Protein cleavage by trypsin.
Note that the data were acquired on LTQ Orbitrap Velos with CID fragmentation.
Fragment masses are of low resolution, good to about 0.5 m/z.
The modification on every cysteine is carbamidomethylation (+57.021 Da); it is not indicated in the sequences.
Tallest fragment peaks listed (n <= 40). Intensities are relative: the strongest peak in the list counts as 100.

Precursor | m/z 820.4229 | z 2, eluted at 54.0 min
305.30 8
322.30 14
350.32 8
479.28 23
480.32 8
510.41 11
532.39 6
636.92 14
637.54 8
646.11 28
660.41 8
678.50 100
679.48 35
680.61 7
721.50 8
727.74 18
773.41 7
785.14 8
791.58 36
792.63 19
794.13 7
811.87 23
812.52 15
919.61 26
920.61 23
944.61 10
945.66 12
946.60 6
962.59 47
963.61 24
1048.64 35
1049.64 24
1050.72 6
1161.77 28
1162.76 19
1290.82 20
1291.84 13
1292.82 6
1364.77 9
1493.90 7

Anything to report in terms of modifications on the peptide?
No, there is none to report.

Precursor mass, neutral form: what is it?
The calculation (m/z − 1.00728) × 2 returns 1638.831 Da.

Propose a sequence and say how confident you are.
WYEIEKIPASFEK [99%]

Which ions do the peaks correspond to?
510.41 [y4]; 678.50 [y6 +PA]; 791.58 [y7 +I]; 919.61 [y8 +K]; 1048.64 [y9 +E]; 1161.77 [y10 +I]; 1290.82 [y11 +E]; 646.11 [y11²⁺]; 727.74 [y12²⁺ +Y]; 350.32 [b2 +WY]; 479.28 [b3 +E]; 721.50 [b5 +IE]; 962.59 [b7 +KI]; 1364.77 [b11]; 1493.90 [b12 +E]; 660.41 [y6-H2O]; 773.41 [y7-H2O]; 636.92 [y11-H2O²⁺]; 944.61 [b7-H2O]; 945.66 [b7-NH3]; 322.30 [a2]; 480.32 [b3 13C]; 679.48 [y6 13C]; 792.63 [y7 13C]; 946.60 [b7-NH3 13C]; 963.61 [b7 13C]; 1049.64 [y9 13C]; 1162.76 [y10 13C]; 1291.84 [y11 13C]